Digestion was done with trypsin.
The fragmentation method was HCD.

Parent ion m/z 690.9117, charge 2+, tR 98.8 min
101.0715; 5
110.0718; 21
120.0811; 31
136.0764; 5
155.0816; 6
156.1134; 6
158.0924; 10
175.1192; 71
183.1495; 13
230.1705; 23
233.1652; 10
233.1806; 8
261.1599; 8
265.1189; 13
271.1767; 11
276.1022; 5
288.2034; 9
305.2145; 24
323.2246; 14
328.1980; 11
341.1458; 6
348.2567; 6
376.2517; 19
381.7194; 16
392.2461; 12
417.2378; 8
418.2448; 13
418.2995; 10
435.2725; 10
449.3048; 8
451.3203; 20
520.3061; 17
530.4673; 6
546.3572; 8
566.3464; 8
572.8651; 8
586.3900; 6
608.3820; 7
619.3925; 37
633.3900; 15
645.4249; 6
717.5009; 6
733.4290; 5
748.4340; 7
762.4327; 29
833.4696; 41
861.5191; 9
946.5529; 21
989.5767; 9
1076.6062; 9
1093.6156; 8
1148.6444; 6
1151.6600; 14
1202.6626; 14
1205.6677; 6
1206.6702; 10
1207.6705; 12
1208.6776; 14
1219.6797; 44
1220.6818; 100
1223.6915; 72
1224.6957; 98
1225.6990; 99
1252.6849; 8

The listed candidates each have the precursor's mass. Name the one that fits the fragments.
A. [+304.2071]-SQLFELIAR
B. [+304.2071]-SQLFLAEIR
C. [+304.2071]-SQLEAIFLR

Answer: C, [+304.2071]-SQLEAIFLR. Counting the matched b and y ions gives 7 for A, 10 for B and 14 for C.

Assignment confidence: very strong, 99%
Marked peaks:
101.0715,Imm-Q
120.0811,Imm-F
158.0924,y1-17
175.1192,y1
271.1767,y2-17
288.2034,y2
305.2145,intact tag
392.2461,b1
418.2448,y3-17
435.2725,y3
520.3061,b2
619.3925,y5
633.3900,b3
748.4340,y6
762.4327,b4
833.4696,b5
861.5191,y7
946.5529,b6
989.5767,y8
1093.6156,b7